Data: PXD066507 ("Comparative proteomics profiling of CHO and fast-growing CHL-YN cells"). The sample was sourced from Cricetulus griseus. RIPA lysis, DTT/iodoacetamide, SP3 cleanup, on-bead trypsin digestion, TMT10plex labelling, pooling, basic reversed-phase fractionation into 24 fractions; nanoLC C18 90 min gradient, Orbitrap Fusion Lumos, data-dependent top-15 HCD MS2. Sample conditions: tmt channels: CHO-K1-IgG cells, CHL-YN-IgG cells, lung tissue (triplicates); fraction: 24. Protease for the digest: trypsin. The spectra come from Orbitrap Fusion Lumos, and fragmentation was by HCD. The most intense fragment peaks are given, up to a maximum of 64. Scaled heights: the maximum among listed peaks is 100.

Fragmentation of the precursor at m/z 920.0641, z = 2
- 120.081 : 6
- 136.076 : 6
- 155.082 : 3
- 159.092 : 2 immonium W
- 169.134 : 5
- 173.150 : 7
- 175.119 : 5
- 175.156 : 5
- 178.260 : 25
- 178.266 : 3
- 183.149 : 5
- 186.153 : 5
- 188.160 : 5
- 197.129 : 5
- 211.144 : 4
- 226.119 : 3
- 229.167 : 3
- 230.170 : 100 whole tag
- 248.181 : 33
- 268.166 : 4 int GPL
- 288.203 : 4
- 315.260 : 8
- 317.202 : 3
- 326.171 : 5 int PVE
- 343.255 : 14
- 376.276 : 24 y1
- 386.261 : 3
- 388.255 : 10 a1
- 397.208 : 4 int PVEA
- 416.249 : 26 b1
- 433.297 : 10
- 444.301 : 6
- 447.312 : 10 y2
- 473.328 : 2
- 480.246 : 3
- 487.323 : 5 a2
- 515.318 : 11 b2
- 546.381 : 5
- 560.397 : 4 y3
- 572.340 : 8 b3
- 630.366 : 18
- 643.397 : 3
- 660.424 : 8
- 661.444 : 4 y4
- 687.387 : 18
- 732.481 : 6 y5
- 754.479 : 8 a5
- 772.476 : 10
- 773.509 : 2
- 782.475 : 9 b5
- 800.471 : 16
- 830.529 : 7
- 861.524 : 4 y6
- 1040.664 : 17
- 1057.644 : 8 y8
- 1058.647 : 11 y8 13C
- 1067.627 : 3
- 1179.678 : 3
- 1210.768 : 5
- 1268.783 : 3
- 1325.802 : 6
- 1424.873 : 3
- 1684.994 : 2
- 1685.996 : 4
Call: [TMT6plex]-WVGPLPVEATLAK[TMT6plex]
Match probability: 0.99
Calculated mass: 1838.1072 Da; Cleavages seen: 10 of 12; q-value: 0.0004; Observed mass: 1838.114 Da